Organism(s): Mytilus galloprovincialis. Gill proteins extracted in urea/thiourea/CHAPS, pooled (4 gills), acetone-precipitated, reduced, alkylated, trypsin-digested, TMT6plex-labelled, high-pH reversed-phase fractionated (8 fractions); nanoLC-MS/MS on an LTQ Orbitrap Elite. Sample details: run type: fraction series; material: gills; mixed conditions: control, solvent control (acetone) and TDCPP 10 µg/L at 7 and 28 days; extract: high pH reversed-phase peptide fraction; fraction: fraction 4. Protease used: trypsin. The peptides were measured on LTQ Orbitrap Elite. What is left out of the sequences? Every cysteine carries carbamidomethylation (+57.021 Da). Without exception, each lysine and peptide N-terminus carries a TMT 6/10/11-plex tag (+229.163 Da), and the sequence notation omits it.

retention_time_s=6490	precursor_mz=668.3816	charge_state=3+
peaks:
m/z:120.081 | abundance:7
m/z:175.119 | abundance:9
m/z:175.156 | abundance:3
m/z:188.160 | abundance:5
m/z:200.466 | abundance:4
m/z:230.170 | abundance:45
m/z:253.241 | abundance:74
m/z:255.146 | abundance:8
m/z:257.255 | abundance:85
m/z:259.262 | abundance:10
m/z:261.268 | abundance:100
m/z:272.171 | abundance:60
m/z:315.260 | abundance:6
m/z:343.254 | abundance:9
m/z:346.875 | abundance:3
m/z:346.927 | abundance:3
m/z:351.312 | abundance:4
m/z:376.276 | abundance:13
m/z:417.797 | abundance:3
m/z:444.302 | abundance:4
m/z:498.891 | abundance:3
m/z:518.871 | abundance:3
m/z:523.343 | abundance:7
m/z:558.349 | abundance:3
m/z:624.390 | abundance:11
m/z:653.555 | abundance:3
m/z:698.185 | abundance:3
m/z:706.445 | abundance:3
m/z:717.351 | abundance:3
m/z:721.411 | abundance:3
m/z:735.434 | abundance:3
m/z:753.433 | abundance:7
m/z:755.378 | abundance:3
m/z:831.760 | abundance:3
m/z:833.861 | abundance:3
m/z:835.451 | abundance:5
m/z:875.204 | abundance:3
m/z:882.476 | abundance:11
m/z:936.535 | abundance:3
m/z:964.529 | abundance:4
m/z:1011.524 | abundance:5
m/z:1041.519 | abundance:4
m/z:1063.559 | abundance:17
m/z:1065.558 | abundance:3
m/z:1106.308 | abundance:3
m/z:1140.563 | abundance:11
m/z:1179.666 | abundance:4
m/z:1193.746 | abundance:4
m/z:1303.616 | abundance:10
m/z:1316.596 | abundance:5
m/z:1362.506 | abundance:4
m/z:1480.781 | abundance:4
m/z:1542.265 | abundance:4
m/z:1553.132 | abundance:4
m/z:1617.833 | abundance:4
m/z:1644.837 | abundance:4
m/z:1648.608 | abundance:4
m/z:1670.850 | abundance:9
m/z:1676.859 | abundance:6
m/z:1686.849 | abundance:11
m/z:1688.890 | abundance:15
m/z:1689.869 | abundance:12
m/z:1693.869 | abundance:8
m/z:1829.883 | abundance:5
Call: LKYEEEETFK (high, 90%)
Molecular formula: C84[13C]12H150N15[15N]3O27; Monoisotopic mass: 2002.1231 Da; Precursor mass error: -0.1 ppm; Explained intensity: 21%; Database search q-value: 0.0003; Precursor neutral mass: 2002.123 Da
Peaks accounted for: y1 376.276 | y2 523.343 | y3 624.390 | y4 753.433 | y5 882.476 | y6 1011.524 | y7 1140.563 | y8 1303.616 | b1 343.254 | b8 1480.781 | a1 315.260 | F immonium 120.081 | intact tag 230.170